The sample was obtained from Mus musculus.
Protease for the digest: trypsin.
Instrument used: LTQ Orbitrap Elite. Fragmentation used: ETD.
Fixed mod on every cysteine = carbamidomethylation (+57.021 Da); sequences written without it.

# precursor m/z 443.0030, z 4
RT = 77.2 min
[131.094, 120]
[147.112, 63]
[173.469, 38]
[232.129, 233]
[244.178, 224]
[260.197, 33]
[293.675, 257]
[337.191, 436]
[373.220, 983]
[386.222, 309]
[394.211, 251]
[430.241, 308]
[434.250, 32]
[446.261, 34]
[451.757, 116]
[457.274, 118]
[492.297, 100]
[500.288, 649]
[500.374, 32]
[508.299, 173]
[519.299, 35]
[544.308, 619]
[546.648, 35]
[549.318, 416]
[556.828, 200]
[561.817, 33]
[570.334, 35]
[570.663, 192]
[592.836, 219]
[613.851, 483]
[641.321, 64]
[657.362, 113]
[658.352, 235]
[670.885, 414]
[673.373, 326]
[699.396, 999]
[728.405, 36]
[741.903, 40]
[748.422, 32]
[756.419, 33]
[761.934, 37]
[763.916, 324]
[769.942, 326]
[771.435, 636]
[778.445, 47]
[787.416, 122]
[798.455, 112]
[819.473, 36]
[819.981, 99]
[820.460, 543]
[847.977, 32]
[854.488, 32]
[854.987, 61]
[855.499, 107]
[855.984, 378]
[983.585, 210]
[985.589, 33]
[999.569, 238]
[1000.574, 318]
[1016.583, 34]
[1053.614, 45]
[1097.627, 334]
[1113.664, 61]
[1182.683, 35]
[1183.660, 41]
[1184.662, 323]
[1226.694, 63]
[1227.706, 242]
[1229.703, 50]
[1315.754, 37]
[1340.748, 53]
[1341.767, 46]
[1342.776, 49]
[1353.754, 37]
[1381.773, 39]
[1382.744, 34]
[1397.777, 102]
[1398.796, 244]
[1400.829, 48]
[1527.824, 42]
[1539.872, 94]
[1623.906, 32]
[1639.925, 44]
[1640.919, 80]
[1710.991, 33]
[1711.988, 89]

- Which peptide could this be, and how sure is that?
  DVKPSNILVNSRGEIK
Certainty: almost certain, 99%

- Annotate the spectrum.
  y(1): 147.112
y(2): 260.197
y(4): 446.261
z(1): 131.094
z(2): 244.178
z(3): 373.220
z(4): 430.241
z(5)^2: 293.675
z(6): 673.373
z(6)^2: 337.191
z(7): 787.416
z(7)^2: 394.211
z(9): 999.569
z(9)^2: 500.288
z(10)^2: 556.828
z(11): 1226.694
z(11)^2: 613.851
z(12)^2: 657.362
z(14)^2: 769.942
z(15)^2: 819.473
z(15)^3: 546.648
c(2): 232.129
c(4): 457.274
c(5): 544.308
c(6): 658.352
c(7): 771.435
c(7)^2: 386.222
c(9): 983.585
c(9)^2: 492.297
c(10): 1097.627
c(10)^2: 549.318
c(11): 1184.662
c(11)^2: 592.836
c(12)^2: 670.885
c(13): 1397.777
c(13)^2: 699.396
c(14)^2: 763.916
c(15)^2: 820.460
z(9)+H: 1000.574
z(10)+H: 1113.664
z(11)+H: 1227.706
z(14)+H: 1539.872
c(11)-H: 1183.660